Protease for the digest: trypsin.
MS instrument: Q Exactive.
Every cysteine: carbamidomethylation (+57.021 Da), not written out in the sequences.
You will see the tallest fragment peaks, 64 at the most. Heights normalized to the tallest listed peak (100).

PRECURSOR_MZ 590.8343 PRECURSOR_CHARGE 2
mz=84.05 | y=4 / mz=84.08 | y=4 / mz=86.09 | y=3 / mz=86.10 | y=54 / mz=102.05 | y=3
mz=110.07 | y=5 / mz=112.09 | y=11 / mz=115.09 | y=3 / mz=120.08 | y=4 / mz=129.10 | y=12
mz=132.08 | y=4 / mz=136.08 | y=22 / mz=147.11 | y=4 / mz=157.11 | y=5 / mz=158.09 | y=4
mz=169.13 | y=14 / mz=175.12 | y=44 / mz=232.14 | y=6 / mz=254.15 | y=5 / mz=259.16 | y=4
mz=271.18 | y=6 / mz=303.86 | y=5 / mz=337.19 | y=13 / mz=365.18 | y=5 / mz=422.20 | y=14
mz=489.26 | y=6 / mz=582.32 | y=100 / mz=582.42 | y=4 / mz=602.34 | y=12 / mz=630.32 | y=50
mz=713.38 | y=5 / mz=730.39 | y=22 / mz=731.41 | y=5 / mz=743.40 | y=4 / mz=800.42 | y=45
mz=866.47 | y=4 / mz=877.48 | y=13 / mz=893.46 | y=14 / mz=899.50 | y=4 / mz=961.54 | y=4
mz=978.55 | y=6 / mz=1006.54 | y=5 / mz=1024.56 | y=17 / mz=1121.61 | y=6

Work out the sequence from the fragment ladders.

Precursor m/z = 590.8343, charge = 2+, neutral mass = 1179.654 Da.

y-ion series, C-terminus onward, starting at 19.018 (water plus a proton):
y1 175.12: +156.10 = R
y ion 877.48: +702.36 = an unassigned stretch
y ion 1024.56: +147.08 = F
Step from the final y ion to the whole peptide (MH+): 156.10 = R

Start at 1.007 (a proton) and follow the b series from the N-terminus:
b ion 489.26: +488.25 = an unassigned stretch
b ion 602.34: +113.08 = L/I
b ion 730.39: +128.05 = Q
b ion 893.46: +163.07 = Y
b ion 1006.54: +113.08 = L/I
From the last b ion up to MH+ less water: 156.11 = R

Joining the ladders at b 489.26 and y 877.48: 185.07 = a mass that would fit A + N, or G + Q

These steps get as far as RF[185.07]LQYLR, leaving the gaps open. Any L could be I.

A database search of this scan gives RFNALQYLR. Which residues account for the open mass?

The gap of 185.07 is NA, calculated 185.080.
The whole peptide comes to 1179.651 Da, against 1179.654 measured.

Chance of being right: 99%
Interpreted peaks: 175.12 y1; 877.48 y7; 1024.56 y8; 489.26 b4; 602.34 b5; 730.39 b6; 893.46 b7; 1006.54 b8; 157.11 y1-H2O; 158.09 y1-NH3; 271.18 y2-NH3; 713.38 b6-NH3; 978.55 a8; 582.32 precursor-NH3^2; 84.05 Imm-Q-NH3; 86.10 Imm-L/I; 112.09 Imm-R-NH3; 120.08 Imm-F; 136.08 Imm-Y